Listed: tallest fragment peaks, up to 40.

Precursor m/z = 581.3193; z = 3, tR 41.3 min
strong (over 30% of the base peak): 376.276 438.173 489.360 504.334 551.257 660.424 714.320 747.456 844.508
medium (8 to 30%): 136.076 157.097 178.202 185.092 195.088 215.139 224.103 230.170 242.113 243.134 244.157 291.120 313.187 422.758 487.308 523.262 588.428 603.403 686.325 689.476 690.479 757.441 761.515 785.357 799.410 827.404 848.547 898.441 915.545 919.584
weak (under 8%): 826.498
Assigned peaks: y1 +K[TMT6plex] = 376.276, y2 +Q = 504.334, y3 +V = 603.403, y4 +G = 660.424, y5 +S = 747.456, y6 +P = 844.508, y6++ = 422.758, y7 +A = 915.545, b2 +HG = 195.088, b4 +NE = 438.173, b5 +I = 551.257, b6 +Y = 714.320, b7 +I = 827.404, b8 +A = 898.441, y2-NH3 = 487.308, y2-NH3++ = 244.157, y6-H2O = 826.498, b3-H2O = 291.120, a5 = 523.262, a6 = 686.325, a7 = 799.410, internal-GV = 157.097, internal-PS = 185.092, internal-EI-CO = 215.139, internal-PSG-H2O = 224.103, internal-PSG = 242.113, internal-EI = 243.134, Y immonium = 136.076, whole tag = 230.170
Possible peptides: {"HGNEIYIAPSGVQK[TMT6plex]": 0.99}
PTMs: a TMT 6/10/11-plex tag on K14
Elemental formula: C75[13C]4H125N20[15N]O23
Theoretical neutral mass: 1740.9362 Da
Precursor error: -0.1 ppm
Explained intensity: 85%
From protein: Methylthioribulose-1-phosphate dehydratase (Apip, Q9WVQ5)
Position in protein: 51-64
Species: Mus musculus

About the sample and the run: organism=Mus musculus. Recorded for this sample: run type: fraction series; material: liver; genotype: Hlcs floxed; time: 24 h fasted; tmt mix: eGFP-injected control and iCre-injected Hlcs liver knockout; fraction: 19. Digestion was done with trypsin. Instrument: Orbitrap Fusion Lumos; fragmentation: HCD.